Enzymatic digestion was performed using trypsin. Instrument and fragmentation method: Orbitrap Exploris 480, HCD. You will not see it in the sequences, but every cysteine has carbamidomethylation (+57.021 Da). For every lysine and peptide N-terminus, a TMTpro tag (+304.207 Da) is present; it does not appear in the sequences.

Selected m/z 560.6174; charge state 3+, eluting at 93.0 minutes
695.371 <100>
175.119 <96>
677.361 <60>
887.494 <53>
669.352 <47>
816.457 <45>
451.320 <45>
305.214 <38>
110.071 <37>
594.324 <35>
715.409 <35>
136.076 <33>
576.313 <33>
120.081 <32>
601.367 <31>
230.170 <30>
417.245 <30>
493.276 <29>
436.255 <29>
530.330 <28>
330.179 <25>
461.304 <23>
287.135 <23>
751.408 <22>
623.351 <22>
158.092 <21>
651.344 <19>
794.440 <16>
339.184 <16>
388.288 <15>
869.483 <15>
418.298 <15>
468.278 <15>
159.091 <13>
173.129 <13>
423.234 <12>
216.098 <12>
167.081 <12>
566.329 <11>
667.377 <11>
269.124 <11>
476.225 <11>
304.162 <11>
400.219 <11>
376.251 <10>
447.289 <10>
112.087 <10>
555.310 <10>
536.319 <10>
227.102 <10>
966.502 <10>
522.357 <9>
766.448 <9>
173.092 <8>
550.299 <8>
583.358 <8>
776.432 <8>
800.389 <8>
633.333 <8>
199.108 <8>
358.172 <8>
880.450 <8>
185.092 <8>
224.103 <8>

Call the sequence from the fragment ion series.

With m/z 560.6174 and charge 3+, the precursor has a neutral mass of 1678.830 Da.

y series from the C-terminal end, starting value H2O + H+ (19.018):
y1 175.119: +156.101 = R
y3 423.234: +248.115 = possibly F + T (order not shown)
y4 536.319: +113.085 = L/I
y5 623.351: +87.032 = S
y6 751.408: +128.057 = Q
y7 880.450: +129.042 = E
Gap from the last y ion to MH+: 799.39 = a gap, left open

b series, read from the N-terminus, beginning at a proton (1.007):
b1 468.278: +467.271 = Y with the terminal +304.21
b2 555.310: +87.032 = S
b3 669.352: +114.042 = N
b4 800.389: +131.037 = M

From these steps alone: YSNMEQSL[248.115]R. L is written for L/I.

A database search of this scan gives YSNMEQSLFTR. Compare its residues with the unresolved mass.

FT accounts for the 248.115 gap (calc. 248.116).
Total: 1678.831 Da calculated, 1678.830 Da from the precursor.

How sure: 0.99
Assigned peaks: [(175.119, "y1"), (423.234, "y3"), (536.319, "y4"), (623.351, "y5"), (751.408, "y6"), (880.450, "y7"), (468.278, "b1"), (555.310, "b2"), (669.352, "b3"), (800.389, "b4"), (158.092, "y1-NH3"), (651.344, "b3-H2O"), (112.087, "immonium R-NH3"), (120.081, "immonium F"), (136.076, "immonium Y"), (305.214, "intact tag")]
Likely co-fragmented peptide: MGTTVATNALLER (3+), giving y2 304.162, y3 417.245, b2 493.276, y4 530.330, b3 594.324, y5 601.367, b4 695.371, y6 715.409, b5 794.440, y7 816.457, y8 887.494